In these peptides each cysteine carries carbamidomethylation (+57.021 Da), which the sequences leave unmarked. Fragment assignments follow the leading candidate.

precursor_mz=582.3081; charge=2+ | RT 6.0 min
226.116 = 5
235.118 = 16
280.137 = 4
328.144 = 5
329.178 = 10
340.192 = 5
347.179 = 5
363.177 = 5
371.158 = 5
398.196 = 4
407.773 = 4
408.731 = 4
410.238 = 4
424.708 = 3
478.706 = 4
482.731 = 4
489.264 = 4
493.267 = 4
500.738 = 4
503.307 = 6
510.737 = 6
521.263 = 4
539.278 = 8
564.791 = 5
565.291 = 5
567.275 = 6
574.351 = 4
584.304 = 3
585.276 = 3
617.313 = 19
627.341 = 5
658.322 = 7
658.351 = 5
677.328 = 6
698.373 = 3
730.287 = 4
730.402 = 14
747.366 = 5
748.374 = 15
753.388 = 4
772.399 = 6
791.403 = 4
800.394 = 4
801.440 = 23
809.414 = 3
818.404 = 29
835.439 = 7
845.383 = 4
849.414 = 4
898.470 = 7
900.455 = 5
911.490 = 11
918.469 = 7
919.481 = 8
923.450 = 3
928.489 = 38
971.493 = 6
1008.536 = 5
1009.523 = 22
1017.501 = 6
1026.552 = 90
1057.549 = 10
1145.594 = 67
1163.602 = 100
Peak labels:
* 617.313 = y6
* 730.402 = y7
* 801.440 = y8
* 1026.552 = y10
* 235.118 = b2
* 363.177 = b3
* 747.366 = b7
* 818.404 = b8
* 1017.501 = b10
* 329.178 = y3-NH3
* 911.490 = y9-H2O
* 1008.536 = y10-H2O
* 1009.523 = y10-NH3
* 658.322 = b6-H2O
* 800.394 = b8-H2O
* 500.738 = b10-NH3++
* 1163.602 = p
* 410.238 = PQAL internal
* 539.278 = PQALE internal
Putative IDs:
1) HPQALEAAQAK (99%)
Formula: C50H82N16O16
Intensity explained: 54%
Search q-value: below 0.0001
Protein: Fatty acid synthase (FASN, Q71SP7)
Measured neutral mass: 1162.602 Da

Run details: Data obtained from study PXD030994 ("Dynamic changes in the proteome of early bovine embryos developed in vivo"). Source organism: Bos taurus. Sample details: strain: Holstein (donor dams); material: pooled embryos; setting: developed in vivo; time: blastocyst. Digest: trypsin. These spectra were measured on timsTOF Pro.